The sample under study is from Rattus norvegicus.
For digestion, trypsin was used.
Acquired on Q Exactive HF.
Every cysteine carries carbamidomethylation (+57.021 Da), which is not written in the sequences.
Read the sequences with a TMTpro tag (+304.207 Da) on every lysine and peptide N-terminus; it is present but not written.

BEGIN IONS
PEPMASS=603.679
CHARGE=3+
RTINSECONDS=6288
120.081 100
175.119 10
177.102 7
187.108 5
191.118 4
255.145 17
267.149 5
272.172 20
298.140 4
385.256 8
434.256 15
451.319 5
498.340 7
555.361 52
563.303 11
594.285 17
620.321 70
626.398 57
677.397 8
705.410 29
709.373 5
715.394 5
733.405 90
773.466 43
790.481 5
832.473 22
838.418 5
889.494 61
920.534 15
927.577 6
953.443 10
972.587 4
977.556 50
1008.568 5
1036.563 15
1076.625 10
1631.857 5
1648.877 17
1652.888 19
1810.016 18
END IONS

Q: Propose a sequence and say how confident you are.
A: EEGIVGFFAGLIPR
Confidence: almost certain, 99%
Next best: n/a

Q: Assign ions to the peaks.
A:
120.081: F immonium
733.405: b4
620.321: b3
889.494: b6
626.398: y6
555.361: y5
977.556: y9
773.466: y7
705.410: a4
832.473: b5
272.172: y2
255.145: y2-NH3
1036.563: b7
434.256: b1
920.534: y8
563.303: b2
175.119: y1
1076.625: y10
385.256: y3
498.340: y4
715.394: b4-H2O
1008.568: a7